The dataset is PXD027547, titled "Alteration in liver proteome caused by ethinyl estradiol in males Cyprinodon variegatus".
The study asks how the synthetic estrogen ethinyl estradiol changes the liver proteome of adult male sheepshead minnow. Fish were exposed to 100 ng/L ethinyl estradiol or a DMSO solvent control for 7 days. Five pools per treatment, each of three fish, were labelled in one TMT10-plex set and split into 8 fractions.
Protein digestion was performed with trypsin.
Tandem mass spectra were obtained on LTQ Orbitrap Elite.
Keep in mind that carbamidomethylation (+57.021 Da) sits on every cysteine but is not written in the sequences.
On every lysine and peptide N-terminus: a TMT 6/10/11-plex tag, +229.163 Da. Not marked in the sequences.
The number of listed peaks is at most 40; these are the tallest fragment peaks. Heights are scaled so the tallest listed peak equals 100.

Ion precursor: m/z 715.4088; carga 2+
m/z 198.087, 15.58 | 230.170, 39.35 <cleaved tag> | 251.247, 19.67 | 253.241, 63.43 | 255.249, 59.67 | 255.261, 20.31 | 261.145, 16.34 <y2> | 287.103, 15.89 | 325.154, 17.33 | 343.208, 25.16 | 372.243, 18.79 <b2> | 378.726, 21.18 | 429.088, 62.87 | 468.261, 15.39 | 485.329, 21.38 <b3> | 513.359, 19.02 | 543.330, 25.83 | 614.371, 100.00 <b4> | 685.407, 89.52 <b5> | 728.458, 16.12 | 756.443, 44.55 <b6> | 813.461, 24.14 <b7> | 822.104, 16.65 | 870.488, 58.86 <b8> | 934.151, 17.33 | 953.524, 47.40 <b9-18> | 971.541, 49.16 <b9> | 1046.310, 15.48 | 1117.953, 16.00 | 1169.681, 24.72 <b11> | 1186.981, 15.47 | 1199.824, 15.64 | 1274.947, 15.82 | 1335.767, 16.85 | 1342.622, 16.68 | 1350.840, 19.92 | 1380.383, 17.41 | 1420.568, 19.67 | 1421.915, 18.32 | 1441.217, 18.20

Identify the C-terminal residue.
Glutamate, symbol E.

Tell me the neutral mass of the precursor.
1428.803 Da, from (m/z − 1.00728) × 2.

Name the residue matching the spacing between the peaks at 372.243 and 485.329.
The spacing of 113.086 matches leucine or isoleucine (L/I), whose residue mass is 113.084.

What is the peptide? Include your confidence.
* AALEAAGGTVVLE, 0.99